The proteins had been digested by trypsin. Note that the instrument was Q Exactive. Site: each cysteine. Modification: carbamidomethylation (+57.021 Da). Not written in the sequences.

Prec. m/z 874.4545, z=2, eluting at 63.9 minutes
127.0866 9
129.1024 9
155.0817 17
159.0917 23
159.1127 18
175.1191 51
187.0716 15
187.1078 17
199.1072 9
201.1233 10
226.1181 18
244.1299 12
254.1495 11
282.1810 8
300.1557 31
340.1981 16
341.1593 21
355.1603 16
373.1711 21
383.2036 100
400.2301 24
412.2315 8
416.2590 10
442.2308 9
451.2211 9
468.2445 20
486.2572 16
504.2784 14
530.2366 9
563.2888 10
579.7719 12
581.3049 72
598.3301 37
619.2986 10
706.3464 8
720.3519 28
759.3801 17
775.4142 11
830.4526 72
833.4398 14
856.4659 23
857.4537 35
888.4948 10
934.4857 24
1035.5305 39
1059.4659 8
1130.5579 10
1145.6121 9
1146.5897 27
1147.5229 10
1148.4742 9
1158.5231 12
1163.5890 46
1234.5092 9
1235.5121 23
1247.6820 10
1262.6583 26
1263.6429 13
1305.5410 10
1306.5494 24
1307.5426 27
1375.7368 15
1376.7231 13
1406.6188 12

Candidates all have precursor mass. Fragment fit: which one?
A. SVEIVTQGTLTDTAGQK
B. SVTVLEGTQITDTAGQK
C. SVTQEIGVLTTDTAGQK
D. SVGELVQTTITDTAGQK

D, namely SVGELVQTTITDTAGQK. Matches among the b and y ions: 6 for A, 5 for B, 5 for C and 13 for D.

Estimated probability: 99%
What each peak is: {"504.2784": "y5", "619.2986": "y6", "720.3519": "y7", "833.4398": "y8", "934.4857": "y9", "1035.5305": "y10", "1163.5890": "y11", "1262.6583": "y12", "1375.7368": "y13", "187.1078": "b2", "244.1299": "b3", "373.1711": "b4", "486.2572": "b5", "129.1024": "y1-H2O", "226.1181": "b3-H2O", "355.1603": "b4-H2O", "468.2445": "b5-H2O", "159.1127": "a2", "300.1557": "internal GEL"}